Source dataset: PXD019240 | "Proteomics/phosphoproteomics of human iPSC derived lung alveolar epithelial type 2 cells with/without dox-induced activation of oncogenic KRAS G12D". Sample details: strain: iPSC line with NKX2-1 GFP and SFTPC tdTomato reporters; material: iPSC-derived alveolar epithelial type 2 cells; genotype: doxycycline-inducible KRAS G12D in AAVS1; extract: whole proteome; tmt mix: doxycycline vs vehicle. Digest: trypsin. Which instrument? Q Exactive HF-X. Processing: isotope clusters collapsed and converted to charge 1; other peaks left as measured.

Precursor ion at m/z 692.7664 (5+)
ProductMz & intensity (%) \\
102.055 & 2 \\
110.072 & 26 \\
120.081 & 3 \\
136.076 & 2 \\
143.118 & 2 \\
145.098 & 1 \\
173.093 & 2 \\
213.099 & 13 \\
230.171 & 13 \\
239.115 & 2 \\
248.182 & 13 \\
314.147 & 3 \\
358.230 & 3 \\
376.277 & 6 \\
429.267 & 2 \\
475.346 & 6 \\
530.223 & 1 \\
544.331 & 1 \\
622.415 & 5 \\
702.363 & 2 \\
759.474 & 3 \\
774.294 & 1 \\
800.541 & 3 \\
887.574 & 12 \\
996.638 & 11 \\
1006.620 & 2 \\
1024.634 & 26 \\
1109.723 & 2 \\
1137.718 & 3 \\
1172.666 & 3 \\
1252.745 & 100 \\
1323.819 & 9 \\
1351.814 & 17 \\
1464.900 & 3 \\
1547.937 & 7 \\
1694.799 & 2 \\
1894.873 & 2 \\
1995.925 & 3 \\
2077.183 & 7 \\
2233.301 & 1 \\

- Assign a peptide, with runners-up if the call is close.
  {"[TMT6plex]-NK[TMT6plex]VSHIDVITAEMAK[TMT6plex]DFVEDDTTHG": "99%"}

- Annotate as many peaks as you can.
  y2 213.099; y3 314.147; y5 530.223; y7 774.294; y13 1694.799; y15 1894.873; y16 1995.925; b3 800.541; b4 887.574; b5 1024.634; b6 1137.718; b7 1252.745; b8 1351.814; b9 1464.900; b5-H2O 1006.620; b10-H2O 1547.937; a5 996.638; a6 1109.723; a8 1323.819; TA-CO internal 145.098; TA internal 173.093; TH internal 239.115; AK[TMT6plex]D internal 544.331; imm. E 102.055; imm. H 110.072; imm. F 120.081; tag ion 230.171

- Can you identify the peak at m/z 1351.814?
  It is b8 at m/z 1351.814: the first 8 residues (NKVSHIDV), charge 1+.

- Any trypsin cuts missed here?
  Uncut after K2 and K15; total 2.

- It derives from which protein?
  Structural maintenance of chromosomes protein 3 (SMC3, Q9UQE7), residues 1193 to 1217.

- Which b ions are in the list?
  b3, b4, b5, b6, b7, b8 and b9.